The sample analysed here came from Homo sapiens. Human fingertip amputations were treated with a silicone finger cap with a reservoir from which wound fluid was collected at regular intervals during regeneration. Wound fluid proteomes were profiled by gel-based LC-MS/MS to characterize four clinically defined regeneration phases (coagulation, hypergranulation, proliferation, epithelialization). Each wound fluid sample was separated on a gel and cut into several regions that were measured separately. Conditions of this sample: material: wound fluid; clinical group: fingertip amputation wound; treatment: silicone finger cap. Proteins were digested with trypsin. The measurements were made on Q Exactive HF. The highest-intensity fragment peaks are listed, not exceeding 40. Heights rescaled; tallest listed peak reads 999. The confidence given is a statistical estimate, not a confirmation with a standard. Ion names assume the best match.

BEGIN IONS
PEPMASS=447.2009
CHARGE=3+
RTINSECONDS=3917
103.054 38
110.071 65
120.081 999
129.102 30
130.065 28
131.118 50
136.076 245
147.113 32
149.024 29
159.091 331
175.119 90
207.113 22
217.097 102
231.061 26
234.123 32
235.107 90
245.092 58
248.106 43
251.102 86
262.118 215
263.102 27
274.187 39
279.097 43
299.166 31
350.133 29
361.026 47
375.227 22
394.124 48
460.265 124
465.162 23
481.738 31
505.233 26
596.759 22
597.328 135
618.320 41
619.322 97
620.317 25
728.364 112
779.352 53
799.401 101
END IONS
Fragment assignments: 110.071 [imm. H]; 120.081 [imm. F]; 136.076 [imm. Y]; 159.091 [imm. W]; 175.119 [y1]; 231.061 [DD internal]; 235.107 [a2]; 245.092 [b2-H2O]; 251.102 [DY-CO internal]; 263.102 [b2]; 274.187 [y2]; 279.097 [DY internal]; 299.166 [y4^2+]; 350.133 [a3]; 394.124 [DDY internal]; 460.265 [y3]; 465.162 [DDYA internal]; 481.738 [y7^2+]; 596.759 [y9^2+]; 597.328 [y4]; 728.364 [y5]; 799.401 [y6]
ID: FDDYAMHWVR (0.99)
Calculated mass: 1338.5815 Da; Mass error: -0.5 ppm; Matched intensity: 75%; Bond coverage: 9 of 9; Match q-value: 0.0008; Neutral mass: 1338.581 Da; Peptide ends: one end was not made by the enzyme; Residues the ladder does not order: none